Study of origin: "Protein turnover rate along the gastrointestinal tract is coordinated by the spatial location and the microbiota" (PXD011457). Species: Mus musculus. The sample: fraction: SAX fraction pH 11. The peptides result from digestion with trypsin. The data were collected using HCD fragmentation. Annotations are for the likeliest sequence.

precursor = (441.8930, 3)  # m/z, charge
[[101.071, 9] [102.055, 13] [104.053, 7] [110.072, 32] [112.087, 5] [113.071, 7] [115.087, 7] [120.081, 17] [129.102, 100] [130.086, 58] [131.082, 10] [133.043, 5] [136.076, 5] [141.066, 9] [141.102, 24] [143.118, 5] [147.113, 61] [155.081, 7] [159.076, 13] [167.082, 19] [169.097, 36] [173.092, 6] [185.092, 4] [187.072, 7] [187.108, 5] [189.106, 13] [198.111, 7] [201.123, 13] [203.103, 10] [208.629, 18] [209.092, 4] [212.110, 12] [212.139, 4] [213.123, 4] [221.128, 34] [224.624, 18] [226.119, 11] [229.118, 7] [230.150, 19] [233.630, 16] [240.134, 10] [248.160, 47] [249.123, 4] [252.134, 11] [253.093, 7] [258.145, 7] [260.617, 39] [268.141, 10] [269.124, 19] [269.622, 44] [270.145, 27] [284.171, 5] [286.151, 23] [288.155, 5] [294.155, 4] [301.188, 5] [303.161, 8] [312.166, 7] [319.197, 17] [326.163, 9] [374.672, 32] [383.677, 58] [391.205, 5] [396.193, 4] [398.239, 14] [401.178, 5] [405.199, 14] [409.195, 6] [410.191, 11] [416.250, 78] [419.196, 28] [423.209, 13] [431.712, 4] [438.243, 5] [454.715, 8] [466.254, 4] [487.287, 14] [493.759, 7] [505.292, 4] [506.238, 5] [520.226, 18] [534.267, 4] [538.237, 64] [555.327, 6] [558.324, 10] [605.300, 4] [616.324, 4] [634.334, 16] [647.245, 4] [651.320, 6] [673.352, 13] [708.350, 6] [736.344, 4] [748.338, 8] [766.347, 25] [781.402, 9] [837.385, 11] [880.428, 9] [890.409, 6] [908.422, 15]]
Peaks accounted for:
| m/z | ion |
|---|---|
| 147.113 | y1+ |
| 248.160 | y2+ |
| 319.197 | y3+ |
| 416.250 | y4+ |
| 208.629 | y4++ |
| 487.287 | y5+ |
| 558.324 | y6+ |
| 673.352 | y7+ |
| 286.151 | b2+ |
| 423.209 | b3+ |
| 212.110 | b3++ |
| 538.237 | b4+ |
| 269.622 | b4++ |
| 651.320 | b5+ |
| 326.163 | b5++ |
| 766.347 | b6+ |
| 383.677 | b6++ |
| 837.385 | b7+ |
| 419.196 | b7++ |
| 908.422 | b8+ |
| 454.715 | b8++ |
| 129.102 | y1-H2O+ |
| 130.086 | y1-NH3+ |
| 230.150 | y2-H2O+ |
| 301.188 | y3-H2O+ |
| 398.239 | y4-H2O+ |
| 268.141 | b2-H2O+ |
| 269.124 | b2-NH3+ |
| 405.199 | b3-H2O+ |
| 203.103 | b3-H2O++ |
| 520.226 | b4-H2O+ |
| 260.617 | b4-H2O++ |
| 748.338 | b6-H2O+ |
| 374.672 | b6-H2O++ |
| 410.191 | b7-H2O++ |
| 890.409 | b8-H2O+ |
| 102.055 | a1+ |
| 880.428 | a8+ |
| 141.102 | internal AP-CO |
| 155.081 | internal AT-H2O |
| 159.076 | internal DA-CO |
| 169.097 | internal AP |
| 173.092 | internal AT |
| 187.072 | internal DA |
| 201.123 | internal DL-CO |
| 229.118 | internal DL |
| 240.134 | internal AAP |
| 252.134 | internal PAT-H2O |
| 253.093 | internal HD |
| 270.145 | internal PAT |
| 409.195 | internal RHD |
| 110.072 | imm(H) |
| 112.087 | imm(R-NH3) |
Candidate peptides:
1. ERHDLDAAPATK, probability 99%
Modifications: none; Molecular formula: C55H90N18O20; Mass error: -0.5 ppm; Explained intensity: 76%; Backbone bonds with an ion: 10 of 11; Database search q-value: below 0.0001; Protein: RIKEN cDNA 2900026A02 gene (2900026A02Rik, A0A1B0GR85); Stretches of unproven order: E1-R2